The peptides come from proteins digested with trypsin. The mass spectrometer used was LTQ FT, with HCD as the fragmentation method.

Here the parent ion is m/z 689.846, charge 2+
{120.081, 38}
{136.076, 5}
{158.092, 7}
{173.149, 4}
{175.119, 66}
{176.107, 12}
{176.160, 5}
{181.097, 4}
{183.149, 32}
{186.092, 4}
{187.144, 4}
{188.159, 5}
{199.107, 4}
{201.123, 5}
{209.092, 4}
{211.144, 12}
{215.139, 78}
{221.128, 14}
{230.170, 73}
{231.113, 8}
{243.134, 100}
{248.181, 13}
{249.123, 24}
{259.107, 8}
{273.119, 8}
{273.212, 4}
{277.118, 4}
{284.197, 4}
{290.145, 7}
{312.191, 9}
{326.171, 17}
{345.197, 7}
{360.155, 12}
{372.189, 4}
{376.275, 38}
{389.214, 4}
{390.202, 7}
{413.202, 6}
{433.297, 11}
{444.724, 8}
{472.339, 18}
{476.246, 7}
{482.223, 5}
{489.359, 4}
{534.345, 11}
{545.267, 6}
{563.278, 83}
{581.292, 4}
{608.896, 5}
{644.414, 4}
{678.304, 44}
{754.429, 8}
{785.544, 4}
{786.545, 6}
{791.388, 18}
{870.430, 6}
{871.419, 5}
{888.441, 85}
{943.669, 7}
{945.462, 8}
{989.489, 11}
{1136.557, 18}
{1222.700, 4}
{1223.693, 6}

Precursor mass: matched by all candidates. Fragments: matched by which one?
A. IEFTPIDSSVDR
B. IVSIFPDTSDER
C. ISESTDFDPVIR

Selected: A, IEFTPIDSSVDR. Ion types: b and y; matched: 13 for A, 1 for B and 2 for C.

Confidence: 0.99
Ions assigned: immonium F (120.08), y1-NH3+ (158.09), y1+ (175.12), internal-TP-H2O (181.10), internal-PI-CO (183.15), internal-TP (199.11), internal-PI (211.14), a2+ (215.14), internal-FT-CO (221.13), internal-FT-H2O (231.11), b2+ (243.13), internal-FT (249.12), internal-EF-H2O (259.11), y2-NH3+ (273.12), internal-EF (277.12), y2+ (290.15), internal-TPI (312.19), internal-PID (326.17), b3-H2O+ (372.19), y3+ (389.21), b3+ (390.20), internal-PIDS (413.20), y8++ (444.72), y4+ (476.25), y5-H2O+ (545.27), y5+ (563.28), y6+ (678.30), y7+ (791.39), y8-H2O+ (870.43), y8-NH3+ (871.42), y8+ (888.44), y9+ (989.49), y10+ (1136.56)